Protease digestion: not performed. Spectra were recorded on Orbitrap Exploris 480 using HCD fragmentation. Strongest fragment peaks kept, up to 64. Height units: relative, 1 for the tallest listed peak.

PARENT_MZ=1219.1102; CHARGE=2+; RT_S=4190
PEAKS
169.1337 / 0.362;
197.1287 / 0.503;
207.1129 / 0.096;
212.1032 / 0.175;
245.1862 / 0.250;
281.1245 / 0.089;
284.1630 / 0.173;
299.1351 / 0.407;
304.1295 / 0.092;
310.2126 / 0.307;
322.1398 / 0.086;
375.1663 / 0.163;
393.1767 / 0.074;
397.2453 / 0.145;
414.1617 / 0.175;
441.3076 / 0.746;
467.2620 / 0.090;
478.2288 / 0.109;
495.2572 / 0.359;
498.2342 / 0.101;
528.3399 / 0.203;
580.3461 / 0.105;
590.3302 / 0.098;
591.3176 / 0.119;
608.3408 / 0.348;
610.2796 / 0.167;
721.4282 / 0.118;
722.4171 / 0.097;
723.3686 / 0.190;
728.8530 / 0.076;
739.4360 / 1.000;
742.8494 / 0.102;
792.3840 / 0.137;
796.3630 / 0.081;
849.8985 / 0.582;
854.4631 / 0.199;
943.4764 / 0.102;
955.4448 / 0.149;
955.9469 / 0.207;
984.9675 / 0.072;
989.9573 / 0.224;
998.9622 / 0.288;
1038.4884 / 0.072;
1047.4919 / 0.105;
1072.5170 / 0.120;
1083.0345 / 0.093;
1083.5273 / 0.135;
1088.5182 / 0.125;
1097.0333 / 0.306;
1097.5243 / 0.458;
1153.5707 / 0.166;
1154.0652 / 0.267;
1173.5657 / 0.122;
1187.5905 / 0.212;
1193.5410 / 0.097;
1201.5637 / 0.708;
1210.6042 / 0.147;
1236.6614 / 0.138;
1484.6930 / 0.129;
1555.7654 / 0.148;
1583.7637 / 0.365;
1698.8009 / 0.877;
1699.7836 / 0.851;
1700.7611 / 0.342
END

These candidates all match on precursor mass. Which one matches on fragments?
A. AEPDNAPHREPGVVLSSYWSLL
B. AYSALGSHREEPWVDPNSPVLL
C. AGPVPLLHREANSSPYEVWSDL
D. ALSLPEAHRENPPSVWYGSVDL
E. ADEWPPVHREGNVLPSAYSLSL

B
Count the b and y ions that match: 3 for A, 21 for B, 1 for C, 2 for D and 2 for E.

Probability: 99%
Peak identities: 169.13 = internal PV-CO; 197.13 = internal PV; 207.11 = a2+; 212.10 = internal PN; 245.19 = y2+; 281.12 = internal PNS-H2O; 284.16 = internal SPV; 299.14 = internal PNS; 304.13 = b3-H2O+; 310.21 = internal PVL; 322.14 = b3+; 375.17 = b4-H2O+; 393.18 = b4+; 397.25 = internal SPVL; 414.16 = internal DPNS; 441.31 = y4+; 495.26 = internal PNSPV; 498.23 = internal PWVD; 528.34 = y5+; 608.34 = internal PNSPVL; 721.43 = y7-H2O+; 739.44 = y7+; 742.85 = b13++; 792.38 = b14++; 849.90 = b15++; 854.46 = y8+; 943.48 = b9+; 955.44 = b17++; 955.95 = b17++ iso1; 989.96 = b18-H2O++; 998.96 = b18++; 1038.49 = b19-H2O++; 1047.49 = b19++; 1072.52 = b10+; 1088.52 = b20-NH3++; 1153.57 = b21++; 1154.07 = b21++ iso1; 1173.57 = a11+; 1201.56 = b11+; 1210.60 = precursor-NH3++; 1236.66 = y11+; 1484.69 = b13+; 1555.77 = a14+; 1583.76 = b14+; 1698.80 = b15+